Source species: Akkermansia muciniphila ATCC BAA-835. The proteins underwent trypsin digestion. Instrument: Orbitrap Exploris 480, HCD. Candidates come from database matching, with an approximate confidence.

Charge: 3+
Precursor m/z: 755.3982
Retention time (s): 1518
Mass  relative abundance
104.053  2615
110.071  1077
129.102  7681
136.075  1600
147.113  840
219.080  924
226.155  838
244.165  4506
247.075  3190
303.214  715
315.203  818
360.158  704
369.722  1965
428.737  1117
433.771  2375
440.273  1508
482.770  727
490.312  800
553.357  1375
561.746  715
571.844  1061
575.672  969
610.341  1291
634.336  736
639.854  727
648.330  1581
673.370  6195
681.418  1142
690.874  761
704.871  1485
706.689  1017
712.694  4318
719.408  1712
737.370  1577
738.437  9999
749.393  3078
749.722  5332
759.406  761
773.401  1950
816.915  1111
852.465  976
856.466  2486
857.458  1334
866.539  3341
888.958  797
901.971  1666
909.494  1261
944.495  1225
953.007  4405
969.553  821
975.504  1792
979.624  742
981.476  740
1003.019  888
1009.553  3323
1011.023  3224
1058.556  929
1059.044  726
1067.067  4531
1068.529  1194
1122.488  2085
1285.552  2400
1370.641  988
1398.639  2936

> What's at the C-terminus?
It is lysine (K).

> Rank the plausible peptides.
VRQHTDKVDCLLHSVAFAPK [90%]

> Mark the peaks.
147.113: y1 | 244.165: y2 | 315.203: y3 | 719.408: y7 | 856.466: y8 | 428.737: y8²⁺ | 969.553: y9 | 737.370: b6 | 482.770: b8²⁺ | 648.330: b11²⁺ | 704.871: b12²⁺ | 773.401: b13²⁺ | 816.915: b14²⁺ | 901.971: b16²⁺ | 975.504: b17²⁺ | 1011.023: b18²⁺ | 129.102: y1-H2O | 226.155: y2-H2O | 749.393: p-H2O³⁺ | 749.722: p-NH3³⁺ | 110.071: imm H

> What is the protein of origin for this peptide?
Enoyl-[acyl-carrier-protein] reductase [NADH] (Amuc_1642, B2UM18), residues 82 to 101.

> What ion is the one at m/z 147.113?
Peak at m/z 147.113, assigned y1: the last residue (K), charge 1+.

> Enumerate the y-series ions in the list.
y1, y2, y3, y7, y8 and y9.

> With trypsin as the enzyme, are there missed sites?
Cleavage did not occur after R2 and K7; the total is 2.